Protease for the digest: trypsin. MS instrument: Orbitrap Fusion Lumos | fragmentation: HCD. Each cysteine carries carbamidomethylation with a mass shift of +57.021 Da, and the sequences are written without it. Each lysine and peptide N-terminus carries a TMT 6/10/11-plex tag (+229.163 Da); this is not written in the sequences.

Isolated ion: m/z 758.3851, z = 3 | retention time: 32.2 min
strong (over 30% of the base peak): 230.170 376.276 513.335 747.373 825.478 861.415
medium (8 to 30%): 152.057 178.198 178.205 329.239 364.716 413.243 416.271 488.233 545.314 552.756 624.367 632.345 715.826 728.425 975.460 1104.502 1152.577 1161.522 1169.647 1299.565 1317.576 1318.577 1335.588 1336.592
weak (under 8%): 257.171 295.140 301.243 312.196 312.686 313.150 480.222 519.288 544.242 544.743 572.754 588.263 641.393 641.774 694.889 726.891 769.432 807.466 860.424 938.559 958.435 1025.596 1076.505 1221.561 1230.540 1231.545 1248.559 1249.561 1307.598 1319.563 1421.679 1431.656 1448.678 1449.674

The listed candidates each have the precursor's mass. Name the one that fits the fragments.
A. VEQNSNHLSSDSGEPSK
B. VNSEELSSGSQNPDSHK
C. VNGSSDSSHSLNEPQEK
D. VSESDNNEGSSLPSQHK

Best fit: D

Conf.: 99%
Assignments: 230.170 [intact tag], 257.171 [y2++], 295.140 [int. PSQ-H2O], 301.243 [a1], 312.686 [y3-NH3++], 313.150 [int. PSQ], 329.239 [b1], 364.716 [y4++], 376.276 [y1], 413.243 [y5++], 416.271 [b2], 513.335 [y2], 545.314 [b3], 624.367 [y3-NH3], 632.345 [b4], 641.393 [y3], 728.425 [y4], 747.373 [b5], 807.466 [y5-H2O], 825.478 [y5], 861.415 [b6], 938.559 [y6], 958.435 [b7-NH3], 975.460 [b7], 1025.596 [y7], 1076.505 [a8], 1104.502 [b8], 1161.522 [b9], 1169.647 [y9], 1230.540 [b10-H2O], 1231.545 [b10-H2O 13C], 1248.559 [b10], 1249.561 [b10 13C], 1307.598 [a11], 1317.576 [b11-H2O], 1335.588 [b11], 1336.592 [b11 13C], 1431.656 [b12-NH3], 1448.678 [b12], 1449.674 [b12 13C]